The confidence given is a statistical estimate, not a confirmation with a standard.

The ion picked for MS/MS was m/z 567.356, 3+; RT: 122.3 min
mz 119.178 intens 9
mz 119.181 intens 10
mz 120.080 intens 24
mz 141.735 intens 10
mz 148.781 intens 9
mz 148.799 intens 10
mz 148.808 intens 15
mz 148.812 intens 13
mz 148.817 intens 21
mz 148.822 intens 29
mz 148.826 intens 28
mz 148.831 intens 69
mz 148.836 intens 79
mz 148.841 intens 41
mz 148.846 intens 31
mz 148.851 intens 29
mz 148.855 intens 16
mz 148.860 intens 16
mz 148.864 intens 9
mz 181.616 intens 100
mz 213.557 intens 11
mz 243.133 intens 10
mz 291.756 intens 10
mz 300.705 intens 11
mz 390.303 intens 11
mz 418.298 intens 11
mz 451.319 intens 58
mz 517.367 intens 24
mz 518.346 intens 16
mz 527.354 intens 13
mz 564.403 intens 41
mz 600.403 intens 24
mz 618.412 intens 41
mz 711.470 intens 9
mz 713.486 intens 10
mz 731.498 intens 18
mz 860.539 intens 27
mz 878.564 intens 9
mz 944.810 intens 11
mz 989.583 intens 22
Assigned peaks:
* 451.319 = y1 +K(+304.21)
* 564.403 = y2 +L
* 711.470 = y3 +F
* 418.298 = b1 +(+304.21)-L
* 517.367 = b2 +V
* 618.412 = b3 +T
* 731.498 = b4 +L
* 860.539 = b5 +E
* 989.583 = b6 +E
* 600.403 = b3-H2O
* 713.486 = b4-H2O
* 390.303 = a1
* 120.080 = immonium F
Candidates, best first:
- (+304.21)-LVTLEEFLK(+304.21) (99%)
Modified residues: a TMTpro tag on the N-terminus and a TMTpro tag on K9; Chemical formula: C68[13C]14H136N12[15N]4O21; Share of listed intensity explained: 33%; Cleavages seen: 8 of 8; Precursor neutral mass: 1699.046 Da; Order taken from the database: none

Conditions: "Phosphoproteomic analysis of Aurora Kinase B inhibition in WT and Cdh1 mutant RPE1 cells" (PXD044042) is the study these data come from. The sample material stems from Homo sapiens. The sample: strain: RPE1; material: cells; tmt mix: wild type and Cdh1 mutant, barasertib and untreated. The protease here was trypsin. Instrument and fragmentation method: Orbitrap Eclipse, HCD.